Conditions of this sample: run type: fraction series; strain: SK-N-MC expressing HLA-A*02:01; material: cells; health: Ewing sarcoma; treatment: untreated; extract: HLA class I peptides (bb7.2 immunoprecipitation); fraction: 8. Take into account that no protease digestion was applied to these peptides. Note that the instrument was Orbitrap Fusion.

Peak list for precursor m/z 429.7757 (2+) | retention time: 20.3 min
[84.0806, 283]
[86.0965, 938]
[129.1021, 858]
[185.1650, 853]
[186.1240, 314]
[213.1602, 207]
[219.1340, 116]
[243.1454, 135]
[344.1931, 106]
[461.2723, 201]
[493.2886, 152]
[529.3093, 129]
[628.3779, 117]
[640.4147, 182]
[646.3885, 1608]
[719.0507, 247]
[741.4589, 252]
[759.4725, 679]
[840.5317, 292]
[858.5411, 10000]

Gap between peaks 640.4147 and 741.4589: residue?
The gap is 101.0442, which matches threonine (T), residue mass 101.0477.

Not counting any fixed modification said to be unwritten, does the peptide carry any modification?
No modifications to list.

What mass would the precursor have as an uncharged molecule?
857.537 Da, where the mass equals 2 times (m/z − 1.00728).

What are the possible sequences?
#1 VIGKGGKTV: 95%

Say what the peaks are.
ion	m/z
y2	219.1340
y5	461.2723
y7	646.3885
y8	759.4725
b2	213.1602
b7	640.4147
b8	741.4589
y7-H2O	628.3779
a2	185.1650
precursor	858.5411
GKG internal	243.1454
GGKT internal	344.1931
imm. K-NH3	84.0806
imm. L/I	86.0965

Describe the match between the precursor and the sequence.
Calc. m/z 429.7740, error +3.9 ppm.

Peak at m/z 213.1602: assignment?
What appears at m/z 213.1602 is b2, namely the first 2 residues (VI), charge 1+.

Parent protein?
Insulin-like growth factor 2 mRNA-binding protein 1 (IGF2BP1, Q9NZI8), residues 502 to 510; number of other genes with the same peptide: 2.